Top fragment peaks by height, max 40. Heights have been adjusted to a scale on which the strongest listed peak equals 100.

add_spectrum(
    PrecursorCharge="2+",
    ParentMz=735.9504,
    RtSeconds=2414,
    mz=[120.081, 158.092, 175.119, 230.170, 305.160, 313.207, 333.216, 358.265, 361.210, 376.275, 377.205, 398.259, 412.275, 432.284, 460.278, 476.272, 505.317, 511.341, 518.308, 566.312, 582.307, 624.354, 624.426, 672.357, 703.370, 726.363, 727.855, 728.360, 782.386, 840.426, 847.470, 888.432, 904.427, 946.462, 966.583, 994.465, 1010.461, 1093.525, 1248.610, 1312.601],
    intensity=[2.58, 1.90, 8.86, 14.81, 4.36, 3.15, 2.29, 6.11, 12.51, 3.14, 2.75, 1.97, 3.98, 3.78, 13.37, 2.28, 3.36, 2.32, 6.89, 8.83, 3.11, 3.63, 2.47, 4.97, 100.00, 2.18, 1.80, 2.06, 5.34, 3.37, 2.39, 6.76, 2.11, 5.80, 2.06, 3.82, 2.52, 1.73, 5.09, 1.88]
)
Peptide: (tmt)-PALLGVADEK(tmt) (75%)
Assignments:
  230.170 intact tag
  358.265 y1-18
  376.275 y1
  398.259 b2
  505.317 y2
  511.341 b3
  624.426 b4
  847.470 y6
  966.583 b8

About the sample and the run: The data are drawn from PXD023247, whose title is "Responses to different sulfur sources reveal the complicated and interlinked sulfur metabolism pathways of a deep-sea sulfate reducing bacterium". Source organism: Oceanidesulfovibrio marinus. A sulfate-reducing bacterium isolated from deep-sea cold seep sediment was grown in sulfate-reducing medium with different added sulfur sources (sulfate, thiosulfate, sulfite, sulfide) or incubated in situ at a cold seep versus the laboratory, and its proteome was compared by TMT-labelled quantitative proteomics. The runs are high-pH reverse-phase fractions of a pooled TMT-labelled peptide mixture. Sample details: run type: fraction series; strain: CS1; material: cells. Protease used: trypsin. Acquisition details: instrument Q Exactive Plus, fragmentation HCD.